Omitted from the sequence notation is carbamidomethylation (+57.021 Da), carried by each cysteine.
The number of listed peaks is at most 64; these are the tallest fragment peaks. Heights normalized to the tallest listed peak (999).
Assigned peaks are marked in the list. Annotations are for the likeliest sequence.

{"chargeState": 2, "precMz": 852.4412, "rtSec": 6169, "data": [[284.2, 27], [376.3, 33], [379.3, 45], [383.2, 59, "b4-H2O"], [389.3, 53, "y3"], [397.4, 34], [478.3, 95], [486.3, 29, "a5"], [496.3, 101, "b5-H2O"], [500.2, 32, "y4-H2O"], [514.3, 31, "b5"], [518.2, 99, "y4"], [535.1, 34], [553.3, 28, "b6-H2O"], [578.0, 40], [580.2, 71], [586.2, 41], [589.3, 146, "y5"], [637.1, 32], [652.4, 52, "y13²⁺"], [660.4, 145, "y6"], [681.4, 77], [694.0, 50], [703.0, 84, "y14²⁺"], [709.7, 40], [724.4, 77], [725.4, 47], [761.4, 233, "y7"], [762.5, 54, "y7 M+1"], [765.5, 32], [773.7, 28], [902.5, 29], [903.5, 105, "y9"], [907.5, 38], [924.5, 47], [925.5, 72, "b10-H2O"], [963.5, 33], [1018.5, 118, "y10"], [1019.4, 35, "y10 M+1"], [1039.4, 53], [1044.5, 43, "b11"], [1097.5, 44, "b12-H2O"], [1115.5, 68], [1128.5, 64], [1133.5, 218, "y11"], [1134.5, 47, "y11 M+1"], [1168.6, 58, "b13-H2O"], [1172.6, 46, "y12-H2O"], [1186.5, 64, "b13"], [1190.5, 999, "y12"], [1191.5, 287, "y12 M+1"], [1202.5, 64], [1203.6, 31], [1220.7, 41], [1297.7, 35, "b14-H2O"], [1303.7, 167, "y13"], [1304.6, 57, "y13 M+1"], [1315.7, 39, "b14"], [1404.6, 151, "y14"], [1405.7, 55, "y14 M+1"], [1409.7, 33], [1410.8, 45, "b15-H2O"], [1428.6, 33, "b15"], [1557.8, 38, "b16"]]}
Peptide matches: {"VTVTIGDDAATAAEIEK": 0.99}
Modifications: none
Precursor error: +3.1 ppm
Bond coverage: 13 of 16
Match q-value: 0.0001
Protein match: Enhancing lycopene biosynthesis protein 2 (elb, Q6MQ93)
Residues: 149-165
Neutral mass: 1702.868 Da

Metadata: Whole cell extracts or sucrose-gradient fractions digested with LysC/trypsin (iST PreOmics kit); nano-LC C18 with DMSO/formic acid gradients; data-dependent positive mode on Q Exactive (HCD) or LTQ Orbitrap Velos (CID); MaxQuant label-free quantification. The digest was prepared with trypsin. Tandem mass spectra were obtained by CID. MS2 resolution: low (0.5 m/z tolerance).